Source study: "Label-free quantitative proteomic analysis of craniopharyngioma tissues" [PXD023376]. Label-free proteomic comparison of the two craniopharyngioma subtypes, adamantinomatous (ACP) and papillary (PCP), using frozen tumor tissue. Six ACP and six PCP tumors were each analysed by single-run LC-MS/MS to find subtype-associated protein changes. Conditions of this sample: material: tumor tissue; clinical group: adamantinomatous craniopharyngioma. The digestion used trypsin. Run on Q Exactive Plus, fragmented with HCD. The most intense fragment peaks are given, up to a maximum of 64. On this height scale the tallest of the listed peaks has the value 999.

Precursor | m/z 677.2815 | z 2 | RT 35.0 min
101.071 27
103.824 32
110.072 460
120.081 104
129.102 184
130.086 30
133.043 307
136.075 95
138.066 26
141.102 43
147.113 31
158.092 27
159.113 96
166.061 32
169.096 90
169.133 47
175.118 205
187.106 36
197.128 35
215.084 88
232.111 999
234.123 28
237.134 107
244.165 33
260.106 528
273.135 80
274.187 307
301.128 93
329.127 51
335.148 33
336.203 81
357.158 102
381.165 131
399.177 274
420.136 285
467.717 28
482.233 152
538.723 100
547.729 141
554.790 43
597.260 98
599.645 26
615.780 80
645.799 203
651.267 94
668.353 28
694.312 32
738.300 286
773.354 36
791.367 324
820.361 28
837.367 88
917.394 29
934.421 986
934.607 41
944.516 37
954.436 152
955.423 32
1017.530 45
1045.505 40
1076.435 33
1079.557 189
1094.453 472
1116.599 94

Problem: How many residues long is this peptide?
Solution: Number of residues: 11.

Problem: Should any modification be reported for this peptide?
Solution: Yes, record carbamidomethylation on C1, carbamidomethylation on C3 and carbamidomethylation on C10.

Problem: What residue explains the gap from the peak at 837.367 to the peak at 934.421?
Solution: A residue mass of 97.053, that of proline (P), matches the observed gap of 97.054.

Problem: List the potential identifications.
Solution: C[+57.0215]VC[+57.0215]PVSNAMC[+57.0215]R
Posterior probability: 99%
Lower-ranked matches: -

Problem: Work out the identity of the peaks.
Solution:
175.118  y1
335.148  y2
651.267  y5
738.300  y6
837.367  y7
934.421  y8
467.717  y8^2
1094.453  y9
547.729  y9^2
597.260  y10^2
260.106  b2
420.136  b3
158.092  y1-NH3
917.394  y8-NH3
1076.435  y9-H2O
538.723  y9-H2O^2
133.043  a1
232.111  a2
159.113  VS-CO internal
169.096  VS-H2O internal
169.133  PV-CO internal
187.106  VS internal
197.128  PV internal
357.158  VC[+57.0215]P internal